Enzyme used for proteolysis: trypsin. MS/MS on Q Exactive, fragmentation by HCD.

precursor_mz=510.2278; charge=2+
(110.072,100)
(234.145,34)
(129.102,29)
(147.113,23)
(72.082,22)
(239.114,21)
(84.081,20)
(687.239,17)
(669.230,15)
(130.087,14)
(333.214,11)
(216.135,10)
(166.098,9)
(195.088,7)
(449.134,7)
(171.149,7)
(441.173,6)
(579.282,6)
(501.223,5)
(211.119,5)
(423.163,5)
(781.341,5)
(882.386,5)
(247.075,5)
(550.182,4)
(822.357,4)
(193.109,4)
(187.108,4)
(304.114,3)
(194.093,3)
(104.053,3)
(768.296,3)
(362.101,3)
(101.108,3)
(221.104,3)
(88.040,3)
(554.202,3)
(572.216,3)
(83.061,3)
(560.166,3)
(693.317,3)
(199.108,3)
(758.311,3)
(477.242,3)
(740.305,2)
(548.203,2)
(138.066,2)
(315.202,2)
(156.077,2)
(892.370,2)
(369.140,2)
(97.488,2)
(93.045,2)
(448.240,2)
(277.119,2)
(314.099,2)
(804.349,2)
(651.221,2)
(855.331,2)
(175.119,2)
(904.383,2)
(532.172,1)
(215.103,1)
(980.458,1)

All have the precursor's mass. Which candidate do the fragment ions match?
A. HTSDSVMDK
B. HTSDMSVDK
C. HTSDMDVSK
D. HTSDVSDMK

HTSDMDVSK, candidate C. Series b and y, matched ions: 7 for A, 9 for B, 11 for C and 6 for D.

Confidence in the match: confident, 99%
Fragment ions: immonium V (72.082), immonium K-NH3 (84.081), immonium D (88.040), immonium K (101.108), immonium M (104.053), immonium H (110.072), y1-H2O (129.102), y1-NH3 (130.087), y1 (147.113), int VS (187.108), a2 (211.119), int DV (215.103), y2-H2O (216.135), b2-H2O (221.104), y2 (234.145), b2 (239.114), int DM (247.075), int TSD (304.114), y3-H2O (315.202), y3 (333.214), int DMD (362.101), b4-H2O (423.163), b4 (441.173), y4 (448.240), int SDMD (449.134), p-H2O(2+) (501.223), b5-H2O (554.202), b5 (572.216), y5 (579.282), b6-H2O (669.230), b6 (687.239), b7-H2O (768.296), y7 (781.341), b8-H2O (855.331), y8 (882.386)